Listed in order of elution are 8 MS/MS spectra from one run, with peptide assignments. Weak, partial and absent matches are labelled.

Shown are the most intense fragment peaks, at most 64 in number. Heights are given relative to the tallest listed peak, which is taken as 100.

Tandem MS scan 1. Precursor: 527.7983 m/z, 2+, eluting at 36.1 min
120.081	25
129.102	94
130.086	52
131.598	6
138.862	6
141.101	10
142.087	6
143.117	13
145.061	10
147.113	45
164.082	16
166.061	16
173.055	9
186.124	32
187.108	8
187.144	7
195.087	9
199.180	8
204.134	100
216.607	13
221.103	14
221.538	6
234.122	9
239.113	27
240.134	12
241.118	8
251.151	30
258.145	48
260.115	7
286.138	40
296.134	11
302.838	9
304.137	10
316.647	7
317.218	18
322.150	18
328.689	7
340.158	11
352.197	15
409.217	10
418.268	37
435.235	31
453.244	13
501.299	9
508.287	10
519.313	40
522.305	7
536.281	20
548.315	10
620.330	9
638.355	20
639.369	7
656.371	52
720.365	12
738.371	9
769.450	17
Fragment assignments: none
Assignment: no peptide assigned

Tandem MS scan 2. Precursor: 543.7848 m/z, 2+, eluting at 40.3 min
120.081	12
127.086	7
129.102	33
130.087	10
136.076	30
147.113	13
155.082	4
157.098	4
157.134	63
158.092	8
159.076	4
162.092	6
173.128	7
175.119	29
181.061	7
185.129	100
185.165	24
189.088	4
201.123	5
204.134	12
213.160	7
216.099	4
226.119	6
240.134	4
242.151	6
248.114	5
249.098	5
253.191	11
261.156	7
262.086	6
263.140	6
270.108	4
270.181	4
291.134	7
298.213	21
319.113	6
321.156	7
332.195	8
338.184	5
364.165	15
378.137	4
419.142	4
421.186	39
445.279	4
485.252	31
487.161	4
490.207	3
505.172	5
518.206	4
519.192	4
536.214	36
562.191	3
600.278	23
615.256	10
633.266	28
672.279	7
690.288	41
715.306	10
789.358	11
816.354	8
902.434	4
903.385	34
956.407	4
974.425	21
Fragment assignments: none
Assignment: no peptide assigned
Several fragments fit a peptide of similar m/z: IASTDDFYR (2+), giving y1 175.119, b2 185.129, y2 338.184, y3 485.252, y4 600.278, y5 715.306, y6 816.354, y7 903.385, y8 974.425

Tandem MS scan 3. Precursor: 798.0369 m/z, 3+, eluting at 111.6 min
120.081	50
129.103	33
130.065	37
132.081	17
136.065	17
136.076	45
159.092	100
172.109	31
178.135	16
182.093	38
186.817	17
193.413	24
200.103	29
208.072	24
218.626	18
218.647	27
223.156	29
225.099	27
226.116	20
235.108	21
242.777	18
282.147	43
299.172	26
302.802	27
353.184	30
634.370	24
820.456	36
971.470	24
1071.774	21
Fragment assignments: none
Assignment: no reliable match

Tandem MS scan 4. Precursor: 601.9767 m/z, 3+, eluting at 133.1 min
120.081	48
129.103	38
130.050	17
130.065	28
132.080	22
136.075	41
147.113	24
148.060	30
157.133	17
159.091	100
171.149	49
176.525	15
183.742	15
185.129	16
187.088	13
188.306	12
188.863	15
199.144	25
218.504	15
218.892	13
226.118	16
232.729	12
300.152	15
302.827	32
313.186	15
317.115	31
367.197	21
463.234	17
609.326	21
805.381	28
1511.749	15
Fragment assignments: none
Assignment: unassigned

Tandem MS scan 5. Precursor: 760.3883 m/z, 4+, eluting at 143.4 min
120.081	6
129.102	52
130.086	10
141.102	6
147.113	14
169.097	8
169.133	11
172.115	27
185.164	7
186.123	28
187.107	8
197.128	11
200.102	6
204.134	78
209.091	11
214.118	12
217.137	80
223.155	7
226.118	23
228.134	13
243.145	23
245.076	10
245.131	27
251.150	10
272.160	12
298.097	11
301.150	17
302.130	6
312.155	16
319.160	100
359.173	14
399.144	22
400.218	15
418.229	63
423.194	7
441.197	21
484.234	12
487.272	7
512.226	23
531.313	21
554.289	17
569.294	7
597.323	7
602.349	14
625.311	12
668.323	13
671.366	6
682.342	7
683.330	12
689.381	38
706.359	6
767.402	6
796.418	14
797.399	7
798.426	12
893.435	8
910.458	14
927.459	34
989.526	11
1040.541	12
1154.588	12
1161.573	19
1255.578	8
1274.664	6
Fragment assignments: none
Assignment: unidentified

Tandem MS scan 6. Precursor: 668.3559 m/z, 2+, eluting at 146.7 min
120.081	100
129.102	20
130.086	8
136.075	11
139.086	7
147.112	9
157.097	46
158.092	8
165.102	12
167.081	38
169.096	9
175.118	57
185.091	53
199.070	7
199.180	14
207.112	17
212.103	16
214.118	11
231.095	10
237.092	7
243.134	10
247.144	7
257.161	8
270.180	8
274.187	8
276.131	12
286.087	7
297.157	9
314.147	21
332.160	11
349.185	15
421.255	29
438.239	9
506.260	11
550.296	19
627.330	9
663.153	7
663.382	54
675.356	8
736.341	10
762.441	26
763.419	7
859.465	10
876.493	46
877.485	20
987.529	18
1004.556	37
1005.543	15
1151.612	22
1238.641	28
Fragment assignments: none
Assignment: unassigned

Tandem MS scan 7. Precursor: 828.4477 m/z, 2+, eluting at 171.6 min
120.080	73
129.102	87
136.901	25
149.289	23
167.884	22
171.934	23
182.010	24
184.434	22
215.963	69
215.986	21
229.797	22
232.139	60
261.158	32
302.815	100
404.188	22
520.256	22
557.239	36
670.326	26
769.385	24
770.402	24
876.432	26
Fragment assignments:
261.158,y2 +NK
129.102,y1-18
120.080,Imm-F
Assignment: KFEERVHQDLINK
Estimated confidence: 60%

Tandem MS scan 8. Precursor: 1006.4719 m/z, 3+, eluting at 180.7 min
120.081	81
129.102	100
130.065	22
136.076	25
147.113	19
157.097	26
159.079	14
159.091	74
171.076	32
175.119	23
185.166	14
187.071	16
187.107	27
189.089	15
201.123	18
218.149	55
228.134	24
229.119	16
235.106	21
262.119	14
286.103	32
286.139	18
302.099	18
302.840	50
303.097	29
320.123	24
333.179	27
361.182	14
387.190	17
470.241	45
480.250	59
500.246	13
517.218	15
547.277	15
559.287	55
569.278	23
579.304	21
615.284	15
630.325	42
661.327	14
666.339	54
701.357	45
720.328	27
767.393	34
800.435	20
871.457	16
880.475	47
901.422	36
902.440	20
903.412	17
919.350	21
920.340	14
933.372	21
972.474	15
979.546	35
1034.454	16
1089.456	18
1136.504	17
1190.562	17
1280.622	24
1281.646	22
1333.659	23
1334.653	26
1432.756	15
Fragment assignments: none
Assignment: no peptide assigned

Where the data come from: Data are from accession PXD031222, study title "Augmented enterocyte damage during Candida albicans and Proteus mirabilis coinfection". Organisms in this study: Candida albicans and Proteus mirabilis HI4320. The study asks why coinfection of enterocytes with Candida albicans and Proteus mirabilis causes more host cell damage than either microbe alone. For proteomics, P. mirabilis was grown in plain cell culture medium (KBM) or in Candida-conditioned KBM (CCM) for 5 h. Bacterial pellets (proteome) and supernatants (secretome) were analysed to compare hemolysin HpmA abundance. Sample conditions: strain: HI4320; medium: KBM cell culture medium; treatment: none (unconditioned medium); time: 5 h. Proteins were digested with trypsin. Measured on Q Exactive HF.